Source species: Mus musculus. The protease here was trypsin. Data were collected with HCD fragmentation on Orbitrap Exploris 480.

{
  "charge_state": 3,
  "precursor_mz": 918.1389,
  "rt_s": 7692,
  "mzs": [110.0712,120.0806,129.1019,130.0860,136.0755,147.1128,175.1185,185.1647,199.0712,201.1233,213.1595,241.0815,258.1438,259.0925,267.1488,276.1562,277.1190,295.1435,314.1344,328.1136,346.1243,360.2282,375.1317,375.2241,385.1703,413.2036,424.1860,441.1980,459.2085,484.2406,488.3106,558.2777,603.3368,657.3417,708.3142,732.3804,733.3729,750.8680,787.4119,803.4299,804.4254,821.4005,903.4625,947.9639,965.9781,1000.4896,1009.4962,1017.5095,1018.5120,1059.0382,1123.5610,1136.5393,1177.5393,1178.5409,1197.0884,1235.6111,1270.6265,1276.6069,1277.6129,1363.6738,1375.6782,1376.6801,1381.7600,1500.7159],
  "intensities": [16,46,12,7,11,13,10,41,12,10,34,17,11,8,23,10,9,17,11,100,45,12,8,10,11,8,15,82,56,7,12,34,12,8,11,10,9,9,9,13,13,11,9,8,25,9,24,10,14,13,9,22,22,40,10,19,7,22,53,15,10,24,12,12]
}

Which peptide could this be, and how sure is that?
LVFFEVSPVSFHQVSEVLSEETSR (high, 90%)

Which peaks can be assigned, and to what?
m/z 110.0712: imm(H)
m/z 120.0806: imm(F)
m/z 175.1185: y1
m/z 185.1647: a2
m/z 213.1595: b2
m/z 328.1136: SEE-H2O internal
m/z 346.1243: SEE internal
m/z 360.2282: b3
m/z 413.2036: EVSP internal
m/z 424.1860: FFE internal
m/z 459.2085: LSEE internal
m/z 708.3142: y6
m/z 750.8680: y13 2+
m/z 804.4254: b7-H2O
m/z 821.4005: y7
m/z 965.9781: y17 2+
m/z 1000.4896: y18-H2O 2+
m/z 1009.4962: y18 2+
m/z 1059.0382: y19 2+
m/z 1123.5610: y20 2+
m/z 1136.5393: y10
m/z 1197.0884: y21 2+
m/z 1235.6111: y11
m/z 1270.6265: y22 2+
m/z 1363.6738: y12
m/z 1500.7159: y13